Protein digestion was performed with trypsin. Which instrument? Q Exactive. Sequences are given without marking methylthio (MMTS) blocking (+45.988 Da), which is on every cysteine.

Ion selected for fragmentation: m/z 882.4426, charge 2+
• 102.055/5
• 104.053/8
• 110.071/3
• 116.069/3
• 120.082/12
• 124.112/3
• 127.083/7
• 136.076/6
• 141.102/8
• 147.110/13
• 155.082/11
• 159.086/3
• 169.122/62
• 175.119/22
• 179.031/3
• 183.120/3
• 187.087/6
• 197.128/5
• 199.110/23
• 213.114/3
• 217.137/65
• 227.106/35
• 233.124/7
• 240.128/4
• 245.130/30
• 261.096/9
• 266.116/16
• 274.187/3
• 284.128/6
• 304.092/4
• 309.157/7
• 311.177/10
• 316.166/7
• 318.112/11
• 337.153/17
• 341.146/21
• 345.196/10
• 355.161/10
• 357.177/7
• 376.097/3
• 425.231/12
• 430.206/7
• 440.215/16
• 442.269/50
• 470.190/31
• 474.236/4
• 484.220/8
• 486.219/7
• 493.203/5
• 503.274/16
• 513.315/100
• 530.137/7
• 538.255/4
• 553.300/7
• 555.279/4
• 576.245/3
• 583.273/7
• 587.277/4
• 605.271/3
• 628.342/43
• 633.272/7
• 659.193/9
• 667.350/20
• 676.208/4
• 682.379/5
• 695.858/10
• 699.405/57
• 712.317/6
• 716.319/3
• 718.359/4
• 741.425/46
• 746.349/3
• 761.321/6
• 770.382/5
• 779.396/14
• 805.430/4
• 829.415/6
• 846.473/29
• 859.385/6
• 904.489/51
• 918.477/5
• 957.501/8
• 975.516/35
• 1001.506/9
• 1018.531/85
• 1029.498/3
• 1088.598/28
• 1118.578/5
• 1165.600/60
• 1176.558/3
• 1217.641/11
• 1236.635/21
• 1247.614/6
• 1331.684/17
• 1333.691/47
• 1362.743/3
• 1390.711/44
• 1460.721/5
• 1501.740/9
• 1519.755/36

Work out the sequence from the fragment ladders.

The neutral mass calculated from the precursor m/z 882.4426 and charge 2+ is 1762.871 Da.

In the y series, reading runs from the C-terminus and begins at water plus a proton (19.018):
y1 175.119: +156.101 = R
y2 274.187: +99.068 = V
y(n) 513.315: +239.128 = a stretch that the mass alone does not identify
y(n) 628.342: +115.027 = D
y(n) 741.425: +113.083 = L/I
y(n) 904.489: +163.064 = Y
y(n) 1018.531: +114.042 = N
y(n) 1165.600: +147.069 = F
y(n) 1236.635: +71.035 = A
y(n) 1333.691: +97.056 = P
y(n) 1390.711: +57.020 = G
y(n) 1519.755: +129.044 = E
Subtract the last y ion from the whole peptide (MH+): 244.12 = a mass that would fit F + P, or L/I + M

b ions: N-terminus first, starting mass one proton (1.007):
b2 245.130: +244.123 = a mass that would fit F + P, or L/I + M
b(n) 746.349: +501.219 = a stretch that the mass alone does not identify

From these steps alone: [244.123 Da]EGPAFNYLD[239.128 Da]VR. L is written for L/I.

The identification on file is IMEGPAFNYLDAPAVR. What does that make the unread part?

- IM: calculated 244.125, observed 244.123
- APA: calculated 239.127, observed 239.128
Its calculated mass is 1762.871 Da, and the precursor gives 1762.871.

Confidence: 0.99
Fragment assignments:
- imm(E), 102.055
- imm(M), 104.053
- imm(F), 120.082
- imm(Y), 136.076
- GP internal, 155.082
- y1, 175.119
- a2, 217.137
- b2, 245.130
- y2, 274.187
- PAF internal, 316.166
- MEG internal, 318.112
- EGPA internal, 355.161
- PAFN internal, 430.206
- y5, 513.315
- y6, 628.342
- y12++, 667.350
- y13++, 695.858
- a7, 718.359
- y7, 741.425
- b7, 746.349
- y8, 904.489
- y9-NH3, 1001.506
- y9, 1018.531
- y10, 1165.600
- y11, 1236.635
- y12, 1333.691
- y13, 1390.711
- y14-H2O, 1501.740
- y14, 1519.755